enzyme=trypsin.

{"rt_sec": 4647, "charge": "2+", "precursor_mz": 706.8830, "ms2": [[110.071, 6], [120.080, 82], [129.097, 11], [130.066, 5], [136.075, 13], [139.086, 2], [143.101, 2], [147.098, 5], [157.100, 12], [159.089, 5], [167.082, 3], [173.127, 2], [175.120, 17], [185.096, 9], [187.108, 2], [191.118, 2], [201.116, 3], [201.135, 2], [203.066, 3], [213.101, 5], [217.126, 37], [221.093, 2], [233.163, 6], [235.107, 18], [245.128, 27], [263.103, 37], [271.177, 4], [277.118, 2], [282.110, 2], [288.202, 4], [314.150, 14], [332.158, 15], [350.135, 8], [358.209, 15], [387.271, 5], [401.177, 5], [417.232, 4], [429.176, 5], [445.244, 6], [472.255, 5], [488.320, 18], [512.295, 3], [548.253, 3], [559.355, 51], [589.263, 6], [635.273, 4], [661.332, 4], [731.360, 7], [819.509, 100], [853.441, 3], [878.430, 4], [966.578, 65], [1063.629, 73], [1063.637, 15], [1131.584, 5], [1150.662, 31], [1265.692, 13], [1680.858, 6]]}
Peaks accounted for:
* 175.120 = y1
* 288.202 = y2
* 387.271 = y3
* 488.320 = y4
* 559.355 = y5
* 819.509 = y7
* 966.578 = y8
* 1063.629 = y9
* 1150.662 = y10
* 1265.692 = y11
* 263.103 = b2
* 350.135 = b3
* 271.177 = y2-NH3
* 429.176 = b4-H2O
* 235.107 = a2
* 203.066 = int(DS)
* 245.128 = int(PF)
* 314.150 = int(SPF-H2O)
* 332.158 = int(SPF)
* 445.244 = int(SPFL)
* 120.080 = F immonium
Peptide call: FDSPFLFATVLR (99%)
Mods: none; Formula: C69H101N15O17; Precursor mass error: +1.0 ppm; Share of listed intensity explained: 72%; Bond coverage: 10 of 11; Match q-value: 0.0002; Stretches of unproven order: L6-F7